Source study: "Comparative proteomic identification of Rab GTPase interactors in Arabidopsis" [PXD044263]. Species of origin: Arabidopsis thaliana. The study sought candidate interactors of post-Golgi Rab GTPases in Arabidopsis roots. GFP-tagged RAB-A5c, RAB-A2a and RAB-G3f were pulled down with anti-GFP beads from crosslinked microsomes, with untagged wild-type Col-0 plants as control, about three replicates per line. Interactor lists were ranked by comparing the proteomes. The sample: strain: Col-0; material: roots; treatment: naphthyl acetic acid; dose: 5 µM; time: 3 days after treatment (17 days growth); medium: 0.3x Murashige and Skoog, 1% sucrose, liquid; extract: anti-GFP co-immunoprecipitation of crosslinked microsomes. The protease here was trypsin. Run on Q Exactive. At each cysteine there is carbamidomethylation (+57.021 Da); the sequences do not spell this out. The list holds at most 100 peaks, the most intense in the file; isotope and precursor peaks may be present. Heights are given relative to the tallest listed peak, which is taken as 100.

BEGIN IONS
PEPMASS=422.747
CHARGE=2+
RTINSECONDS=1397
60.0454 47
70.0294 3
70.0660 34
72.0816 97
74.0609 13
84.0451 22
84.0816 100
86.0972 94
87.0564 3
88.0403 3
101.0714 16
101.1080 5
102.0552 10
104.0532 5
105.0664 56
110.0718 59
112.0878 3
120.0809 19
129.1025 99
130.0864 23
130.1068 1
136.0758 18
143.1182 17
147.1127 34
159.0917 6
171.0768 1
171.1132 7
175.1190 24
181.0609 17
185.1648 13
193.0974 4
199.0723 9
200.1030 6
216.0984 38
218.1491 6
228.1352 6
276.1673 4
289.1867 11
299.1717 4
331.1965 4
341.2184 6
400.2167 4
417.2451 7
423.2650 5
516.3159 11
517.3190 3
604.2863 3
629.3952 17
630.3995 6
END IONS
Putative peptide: SQLVQAAK, 99%
Intensity explained: 67%
Cleavages seen: 6 of 7
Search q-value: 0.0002
Observed mass: 843.479 Da
Order taken from the database: S1-Q2
Peak assignments: [(60.05, "a1"), (72.08, "V immonium"), (84.05, "Q-NH3 immonium"), (84.08, "K-NH3 immonium"), (86.10, "L/I immonium"), (101.07, "Q immonium"), (101.11, "K immonium"), (129.10, "y1-H2O"), (130.09, "y1-NH3"), (130.11, "y1-H2O M+1"), (147.11, "y1"), (199.07, "b2-NH3"), (200.10, "internal-QA"), (216.10, "b2"), (218.15, "y2"), (228.14, "internal-VQ"), (289.19, "y3"), (299.17, "internal-VQA"), (341.22, "internal-QLV"), (400.22, "y4-NH3"), (417.25, "y4"), (516.32, "y5"), (517.32, "y5 M+1"), (629.40, "y6"), (630.40, "y6 M+1")]